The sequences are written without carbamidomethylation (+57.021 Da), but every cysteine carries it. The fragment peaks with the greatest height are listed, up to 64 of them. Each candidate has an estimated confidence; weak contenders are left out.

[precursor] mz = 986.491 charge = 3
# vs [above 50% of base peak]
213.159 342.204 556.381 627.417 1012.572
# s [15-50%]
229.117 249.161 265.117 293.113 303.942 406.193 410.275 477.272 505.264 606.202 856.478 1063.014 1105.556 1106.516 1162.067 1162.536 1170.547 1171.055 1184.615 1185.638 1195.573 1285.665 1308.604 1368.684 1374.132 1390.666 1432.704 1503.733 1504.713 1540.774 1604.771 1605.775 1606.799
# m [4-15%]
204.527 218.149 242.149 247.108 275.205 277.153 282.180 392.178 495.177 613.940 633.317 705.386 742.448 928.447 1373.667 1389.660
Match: IVEYLQSYDEITAM(ox)TGDGVNDAPALKK, probability 99%
Modifications: oxidation on M14
Chemical formula: C129H205N31O46S
Theoretical neutral mass: 2956.4376 Da
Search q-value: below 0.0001
Neutral mass: 2956.451 Da
Fragment assignments: y2 +KK = 275.205, y5 +PAL = 556.381, y6 +A = 627.417, y7 +D = 742.448, y8 +N = 856.478, y10 +GV = 1012.572, y12 +GD = 1184.615, y13 +T = 1285.665, y14 +M(ox) = 1432.704, y15 +A = 1503.733, y16 +T = 1604.771, y20^2 = 1063.014, y21^2 +S = 1106.516, y22^2 +Q = 1170.547, y24^2 +YL = 1308.604, b2 +IV = 213.159, b3 +E = 342.204, b4 +Y = 505.264, internal VE = 229.117, internal LQ = 242.149, internal EY-CO = 265.117, internal YL = 277.153, internal PAL = 282.180, internal EY = 293.113, internal VEY = 392.178, internal EYL = 406.193, internal PALK = 410.275, y22^2 M+1 = 1171.055, y16 M+1 = 1605.775

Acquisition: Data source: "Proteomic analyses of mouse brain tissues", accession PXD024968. Sample from Mus musculus. The digestion used trypsin. Mass spectrometer: Q Exactive HF. Fragmentation method: HCD.